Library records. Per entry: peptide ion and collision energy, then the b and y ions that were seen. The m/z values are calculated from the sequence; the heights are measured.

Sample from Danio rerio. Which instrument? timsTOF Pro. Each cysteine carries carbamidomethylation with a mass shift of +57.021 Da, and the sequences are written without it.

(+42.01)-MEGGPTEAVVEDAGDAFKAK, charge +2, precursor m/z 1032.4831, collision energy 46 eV
(303.1009 0.59) = b2
(346.2449 0.33) = y3
(360.1224 0.55) = b3
(417.1439 0.59) = b4
(493.3133 0.18) = y4
(514.1966 0.34) = b5
(564.3504 1.00) = y5
(615.2443 0.08) = b6
(679.3774 0.22) = y6
(736.3988 0.53) = y7
(744.2869 0.42) = b7
(807.4359 0.60) = y8
(815.3240 0.33) = b8
(914.3924 0.50) = b9
(922.4629 0.41) = y9
(1013.4608 0.24) = b10
(1051.5055 0.18) = y10
(1150.5739 0.16) = y11
(1249.6423 0.19) = y12
(1320.6794 0.27) = y13
(1328.5675 0.08) = b13
(1647.8224 0.08) = y16

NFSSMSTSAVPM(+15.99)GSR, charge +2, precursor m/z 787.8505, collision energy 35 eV
(262.1186 0.40) = b2
(319.1725 0.24) = y3
(349.1506 0.33) = b3
(436.1827 0.24) = b4
(563.2606 1.00) = y5
(567.2231 0.43) = b5
(654.2552 0.34) = b6
(662.3290 0.20) = y6
(733.3661 0.14) = y7
(755.3029 0.24) = b7
(820.3982 0.09) = y8
(921.4459 0.41) = y9
(1008.4778 0.24) = y10
(1012.4404 0.10) = b10
(1226.5504 0.49) = y12

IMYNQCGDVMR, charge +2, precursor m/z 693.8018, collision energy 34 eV
(245.1318 1.00) = b2
(306.1594 0.31) = y2
(405.2278 0.84) = y3
(408.1952 0.38) = b3
(520.2548 0.44) = y4
(577.2762 0.31) = y5
(650.2966 0.90) = b5
(737.3069 0.87) = y6
(865.3655 0.69) = y7
(979.4084 0.48) = y8
(1142.4718 0.71) = y9

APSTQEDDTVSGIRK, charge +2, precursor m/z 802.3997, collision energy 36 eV
(256.1292 0.26) = b3
(303.2139 0.55) = y2
(357.1768 0.67) = b4
(473.3195 0.54) = y4
(485.2354 0.24) = b5
(560.3515 0.53) = y5
(614.2780 0.41) = b6
(659.4199 0.25) = y6
(729.3050 0.34) = b7
(760.4676 1.00) = y7
(844.3319 0.11) = b8
(875.4945 0.36) = y8
(990.5214 0.52) = y9
(1119.5641 0.57) = y10
(1131.4800 0.13) = b11

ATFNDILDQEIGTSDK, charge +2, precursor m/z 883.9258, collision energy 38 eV
(262.1397 0.04) = y2
(320.1605 0.10) = b3
(349.1718 0.36) = y3
(434.2034 0.30) = b4
(450.2195 0.64) = y4
(507.2409 0.33) = y5
(549.2303 0.83) = b5
(620.3250 0.43) = y6
(662.3144 0.66) = b6
(749.3676 0.55) = y7
(775.3985 0.43) = b7
(877.4261 0.15) = y8
(890.4254 0.19) = b8
(992.4531 1.00) = y9
(1018.4840 0.12) = b9
(1105.5371 0.50) = y10
(1147.5266 0.17) = b10
(1218.6212 0.26) = y11
(1260.6107 0.05) = b11
(1317.6321 0.12) = b12
(1333.6482 0.27) = y12
(1418.6798 0.10) = b13
(1447.6910 0.07) = y13

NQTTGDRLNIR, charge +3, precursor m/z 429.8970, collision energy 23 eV
(243.1088 0.07) = b2
(288.2030 0.02) = y2
(336.2192 0.15) = y5++
(344.1565 0.07) = b3
(387.1805 0.09) = b7++
(393.7327 0.10) = y6++
(402.2459 0.08) = y3
(422.2434 0.52) = y7++
(472.7672 0.47) = y8++
(515.3300 0.13) = y4
(523.2911 1.00) = y9++
(557.2860 0.07) = b10++
(587.3204 0.14) = y10++
(843.4796 0.09) = y7

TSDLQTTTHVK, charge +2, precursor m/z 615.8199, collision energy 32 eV
(246.1812 0.73) = y2
(304.1139 1.00) = b3
(383.2401 0.12) = y3
(417.1980 0.89) = b4
(484.2878 0.29) = y4
(545.2566 0.31) = b5
(585.3355 0.14) = y5
(686.3832 0.69) = y6
(814.4418 0.54) = y7
(927.5258 0.25) = y8
(985.4585 0.58) = b9
(1042.5527 0.27) = y9
(1084.5270 0.55) = b10

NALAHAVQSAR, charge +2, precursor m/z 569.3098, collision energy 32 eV
(186.0873 0.02) = b2
(246.1561 0.02) = y2
(299.1714 0.38) = b3
(333.1881 0.08) = y3
(370.2085 0.10) = b4
(461.2467 0.16) = y4
(507.2674 0.14) = b5
(560.3151 0.39) = y5
(578.3045 0.11) = b6
(631.3522 1.00) = y6
(677.3729 0.04) = b7
(768.4111 0.71) = y7
(805.4315 0.02) = b8
(839.4482 0.71) = y8
(892.4636 0.02) = b9
(952.5323 0.11) = y9
(963.5007 0.02) = b10
(1023.5694 0.02) = y10

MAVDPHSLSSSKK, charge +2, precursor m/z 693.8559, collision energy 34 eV
(203.0849 0.46) = b2
(275.2078 0.46) = y2
(302.1533 0.24) = b3
(362.2398 0.69) = y3
(417.1802 0.89) = b4
(449.2718 0.57) = y4
(514.2330 0.25) = b5
(536.3038 0.46) = y5
(649.3879 0.29) = y6
(651.2919 0.57) = b6
(736.4199 1.00) = y7
(738.3239 0.44) = b7
(851.4080 0.64) = b8
(873.4789 0.62) = y8
(938.4400 0.38) = b9
(970.5316 0.75) = y9
(1085.5586 0.46) = y10
(1112.5040 0.10) = b11
(1184.6270 0.25) = y11
(1240.5990 0.34) = b12
(1255.6641 0.10) = y12

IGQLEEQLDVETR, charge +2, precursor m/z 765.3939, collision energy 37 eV
(276.1666 0.33) = y2
(299.1714 0.87) = b3
(405.2092 0.81) = y3
(412.2554 0.41) = b4
(504.2776 0.88) = y4
(541.2980 0.93) = b5
(619.3046 1.00) = y5
(670.3406 0.15) = b6
(732.3887 0.40) = y6
(798.3992 0.21) = b7
(860.4472 0.61) = y7
(911.4833 0.18) = b8
(989.4898 0.11) = y8
(1026.5103 0.14) = b9
(1118.5323 0.42) = y9
(1231.6165 0.24) = y10
(1359.6750 0.18) = y11

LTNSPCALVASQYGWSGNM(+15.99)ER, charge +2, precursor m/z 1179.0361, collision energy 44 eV
(416.2140 0.17) = b4
(451.1969 0.23) = y3
(513.2667 0.60) = b5
(565.2399 0.40) = y4
(622.2614 0.60) = y5
(673.2974 0.17) = b6
(709.2933 1.00) = y6
(744.3345 0.40) = b7
(857.4186 0.21) = b8
(895.3727 0.46) = y7
(952.3942 0.19) = y8
(956.4870 0.38) = b9
(1027.5240 0.52) = b10
(1115.4575 0.19) = y9
(1243.5160 0.19) = y10
(1330.5481 0.65) = y11
(1401.5852 0.25) = y12
(1462.6995 0.17) = b14
(1500.6536 0.19) = y13

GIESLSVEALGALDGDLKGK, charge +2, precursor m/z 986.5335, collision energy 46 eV
(300.1554 0.42) = b3
(332.2292 0.37) = y3
(387.1874 0.93) = b4
(445.3133 0.60) = y4
(500.2715 0.26) = b5
(560.3402 0.41) = y5
(587.3035 0.49) = b6
(617.3617 0.74) = y6
(686.3719 0.23) = b7
(732.3887 0.91) = y7
(815.4146 0.31) = b8
(845.4727 0.12) = y8
(886.4517 0.89) = b9
(916.5098 0.46) = y9
(973.5313 1.00) = y10
(999.5357 0.29) = b10
(1086.6154 0.25) = y11
(1157.6525 0.40) = y12
(1286.6951 0.10) = y13
(1385.7634 0.10) = y14
(1472.7955 0.52) = y15

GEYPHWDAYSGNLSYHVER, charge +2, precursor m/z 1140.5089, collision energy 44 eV
(540.2889 0.75) = y4
(584.2463 1.00) = b5
(770.3256 0.89) = b6
(903.4683 0.13) = y7
(1395.6652 0.15) = y12